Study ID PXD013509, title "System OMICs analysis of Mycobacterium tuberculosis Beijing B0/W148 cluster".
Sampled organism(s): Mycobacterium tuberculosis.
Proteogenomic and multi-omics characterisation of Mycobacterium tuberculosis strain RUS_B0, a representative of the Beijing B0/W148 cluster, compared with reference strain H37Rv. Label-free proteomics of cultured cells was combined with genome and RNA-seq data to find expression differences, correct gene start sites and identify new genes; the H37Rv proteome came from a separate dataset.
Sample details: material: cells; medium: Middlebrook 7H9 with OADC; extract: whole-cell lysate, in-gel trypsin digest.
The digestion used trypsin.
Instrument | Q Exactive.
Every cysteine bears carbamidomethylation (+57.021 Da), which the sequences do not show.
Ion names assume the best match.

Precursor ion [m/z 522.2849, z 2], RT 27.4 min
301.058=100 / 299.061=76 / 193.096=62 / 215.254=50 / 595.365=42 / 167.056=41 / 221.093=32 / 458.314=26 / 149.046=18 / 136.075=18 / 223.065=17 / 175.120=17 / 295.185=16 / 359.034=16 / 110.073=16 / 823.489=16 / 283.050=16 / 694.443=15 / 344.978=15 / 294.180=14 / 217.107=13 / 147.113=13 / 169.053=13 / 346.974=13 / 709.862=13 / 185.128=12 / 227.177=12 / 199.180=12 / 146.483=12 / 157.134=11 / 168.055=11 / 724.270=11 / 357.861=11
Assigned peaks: y1 175.120 | y4 458.314 | y5 595.365 | y6 694.443 | y7 823.489 | b2 221.093 | a2 193.096 | imm H 110.073 | imm Y 136.075
Putative peptide: GYEVHGLIR
Estimated probability: 0.99
Modified residues: none | Mass error: -0.7 ppm | Explained intensity: 31% | Order not shown by the fragments: G1-Y2, G6-I8